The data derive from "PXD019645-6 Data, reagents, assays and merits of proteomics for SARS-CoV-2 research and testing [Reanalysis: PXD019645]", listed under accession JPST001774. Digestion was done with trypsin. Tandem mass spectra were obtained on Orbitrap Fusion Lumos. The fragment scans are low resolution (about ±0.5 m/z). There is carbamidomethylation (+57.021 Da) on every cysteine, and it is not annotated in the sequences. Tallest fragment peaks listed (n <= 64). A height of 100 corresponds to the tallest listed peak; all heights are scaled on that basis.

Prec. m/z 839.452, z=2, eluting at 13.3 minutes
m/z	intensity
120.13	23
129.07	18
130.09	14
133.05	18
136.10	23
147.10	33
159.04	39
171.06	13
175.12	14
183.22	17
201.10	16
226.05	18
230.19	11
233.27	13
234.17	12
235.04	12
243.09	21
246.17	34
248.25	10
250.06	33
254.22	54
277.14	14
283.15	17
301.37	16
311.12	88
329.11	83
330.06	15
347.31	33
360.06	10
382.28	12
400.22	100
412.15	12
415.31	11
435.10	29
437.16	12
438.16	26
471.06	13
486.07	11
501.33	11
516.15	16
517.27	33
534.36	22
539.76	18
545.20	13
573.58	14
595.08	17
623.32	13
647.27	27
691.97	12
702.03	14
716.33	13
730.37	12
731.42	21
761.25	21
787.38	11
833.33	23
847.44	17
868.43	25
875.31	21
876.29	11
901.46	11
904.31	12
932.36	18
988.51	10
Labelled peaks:
* 147.10 = y1 +K
* 246.17 = y2 +V
* 545.20 = y4 +LW
* 731.42 = y6 +SV
* 868.43 = y7 +H
* 539.76 = y9(2+) +PL
* 171.06 = b2 +(ac)-GA
* 329.11 = b4 +TG
* 400.22 = b5 +A
* 471.06 = b6 +A
* 129.07 = y1-H2O
* 311.12 = b4-H2O
* 159.04 = W immonium
Candidate peptides: {"(ac)-GATGAAEPLHSVLWVK": "99%"}
Modified residues: acetylation on the N-terminus; Chemical formula: C77H120N20O22; Calculated monoisotopic mass: 1676.8886 Da; Explained intensity: 36%; Observed mass: 1676.889 Da